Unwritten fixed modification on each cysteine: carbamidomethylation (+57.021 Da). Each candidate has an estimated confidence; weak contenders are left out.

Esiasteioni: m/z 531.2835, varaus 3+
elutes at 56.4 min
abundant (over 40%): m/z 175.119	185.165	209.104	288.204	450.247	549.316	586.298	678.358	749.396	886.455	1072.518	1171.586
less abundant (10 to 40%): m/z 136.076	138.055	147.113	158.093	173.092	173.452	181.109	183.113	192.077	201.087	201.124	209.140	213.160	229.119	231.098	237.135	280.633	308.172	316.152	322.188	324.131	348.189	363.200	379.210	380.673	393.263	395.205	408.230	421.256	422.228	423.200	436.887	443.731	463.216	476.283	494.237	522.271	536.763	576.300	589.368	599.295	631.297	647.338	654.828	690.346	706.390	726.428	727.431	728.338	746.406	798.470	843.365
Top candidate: VLAHVGEHAEVAGFR, probability 0.99
Calculated mass: 1590.8267 Da
Mass error: +1.3 ppm
Explained intensity: 69%
Bonds covered: 12 of 14
From protein: Trigger factor (tig, Q8R5Z2)
Position in protein: 31-45
Species: Fusobacterium nucleatum
Residues the ladder does not order: V1-L2, G6-E7
Peak identities: {"175.119": "y1", "322.188": "y2", "379.210": "y3", "450.247": "y4", "549.316": "y5", "678.358": "y6", "749.396": "y7", "886.455": "y8", "443.731": "y8^2+", "1072.518": "y10", "536.763": "y10^2+", "1171.586": "y11", "586.298": "y11^2+", "654.828": "y12^2+", "436.887": "y12^3+", "690.346": "y13^2+", "213.160": "b2", "421.256": "b4", "706.390": "b7", "422.228": "b8^2+", "522.271": "b10^2+", "158.093": "y1-NH3", "185.165": "a2", "393.263": "a4", "173.092": "int(AE-CO)", "181.109": "int(AH-CO)", "201.087": "int(AE)", "201.124": "int(EV-CO)", "209.104": "int(AH)", "209.140": "int(HV-CO)", "229.119": "int(EV)", "237.135": "int(HV)", "308.172": "int(AHV)", "324.131": "int(GEH)", "423.200": "int(HVGE)"}

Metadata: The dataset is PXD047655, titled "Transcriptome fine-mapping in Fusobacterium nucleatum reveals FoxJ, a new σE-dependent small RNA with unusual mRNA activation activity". Biological source: Fusobacterium nucleatum subsp. nucleatum ATCC 23726. Conditions of this sample: strain: ATCC 23726; material: cells; genome: NZ_CP028109.1. Protein digestion was performed with trypsin. Precursors were fragmented using HCD; instrument: Orbitrap Fusion.